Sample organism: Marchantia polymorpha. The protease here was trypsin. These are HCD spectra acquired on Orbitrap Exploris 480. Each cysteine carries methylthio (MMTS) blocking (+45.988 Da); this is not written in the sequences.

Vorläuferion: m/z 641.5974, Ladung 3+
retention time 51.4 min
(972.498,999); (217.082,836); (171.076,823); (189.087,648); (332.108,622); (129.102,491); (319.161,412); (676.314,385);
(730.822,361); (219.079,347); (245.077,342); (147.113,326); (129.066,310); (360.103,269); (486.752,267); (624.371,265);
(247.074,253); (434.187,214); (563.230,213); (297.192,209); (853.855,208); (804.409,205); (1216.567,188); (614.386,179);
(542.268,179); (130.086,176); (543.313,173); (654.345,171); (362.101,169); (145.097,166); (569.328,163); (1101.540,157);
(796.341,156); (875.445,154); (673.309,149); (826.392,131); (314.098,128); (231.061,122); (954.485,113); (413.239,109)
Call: TDDMDEDEPAKLEN(+0.98)GDK
Conf.: almost certain
Modifications: deamidation on N14
Chemical formula: C76H119N19O37S
Theoretical neutral mass: 1921.7735 Da
Share of listed intensity explained: 80%
Bonds covered: 14 of 16
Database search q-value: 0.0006
Protein: Nucleolar protein 56 (AXG93_2415s1090, A0A176VUP9)
Assigned peaks:
m/z 129.102: y1-H2O
m/z 130.086: y1-NH3
m/z 147.113: y1
m/z 189.087: a2
m/z 217.082: b2
m/z 219.079: internal DM-CO
m/z 231.061: internal DD
m/z 245.077: internal DE
m/z 247.074: internal DM
m/z 297.192: internal PAK
m/z 314.098: b3-H2O
m/z 319.161: y3
m/z 332.108: b3
m/z 360.103: internal DED
m/z 362.101: internal DDM
m/z 434.187: y4
m/z 486.752: y9(2+)
m/z 542.268: y10-H2O(2+)
m/z 563.230: y5
m/z 654.345: internal PAKLEN(+0.98)
m/z 673.309: y12(2+)
m/z 676.314: y6
m/z 730.822: y13(2+)
m/z 796.341: y14(2+)
m/z 804.409: y7
m/z 853.855: y15(2+)
m/z 875.445: y8
m/z 954.485: y9-H2O
m/z 972.498: y9
m/z 1101.540: y10
m/z 1216.567: y11